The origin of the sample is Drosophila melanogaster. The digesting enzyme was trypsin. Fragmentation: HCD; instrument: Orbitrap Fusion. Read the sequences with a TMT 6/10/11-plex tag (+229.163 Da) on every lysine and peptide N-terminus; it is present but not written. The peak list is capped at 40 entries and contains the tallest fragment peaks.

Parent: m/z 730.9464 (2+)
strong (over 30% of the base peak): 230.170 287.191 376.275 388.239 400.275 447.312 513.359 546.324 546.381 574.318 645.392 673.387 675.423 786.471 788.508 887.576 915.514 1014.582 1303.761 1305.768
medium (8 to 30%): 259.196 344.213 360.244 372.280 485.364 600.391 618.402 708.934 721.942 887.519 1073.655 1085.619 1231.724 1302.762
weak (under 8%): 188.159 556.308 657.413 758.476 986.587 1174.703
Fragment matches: y1 +K (376.275); y2 +A (447.312); y3 +V (546.381); y4 +E (675.423); y5 +L (788.508); y6 +V (887.576); y7 +W (1073.655); y8 +T (1174.703); b1 +G (287.191); b2 +T (388.239); b3 +W (574.318); b4 +V (673.387); b5 +L (786.471); b6 +E (915.514); b7 +V (1014.582); b8 +A (1085.619); y4-18 (657.413); b3-18 (556.308); a1 (259.196); a2 (360.244); a3 (546.324); a4 (645.392); a5 (758.476); a6 (887.519); a7 (986.587); precursor-18^2 (721.942); tag ion (230.170)
Assignment: GTWVLEVAK (0.99)
PTMs: only the fixed ones | Monoisotopic mass: 1459.8804 Da | Matched intensity: 78% | Backbone bonds with an ion: 8 of 8 | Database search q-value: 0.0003 | Protein match: GEO10187p1 (Dmel\CG14483, Q4QPR8) | Protein's organism: Drosophila melanogaster | Residues whose order the peaks leave open: none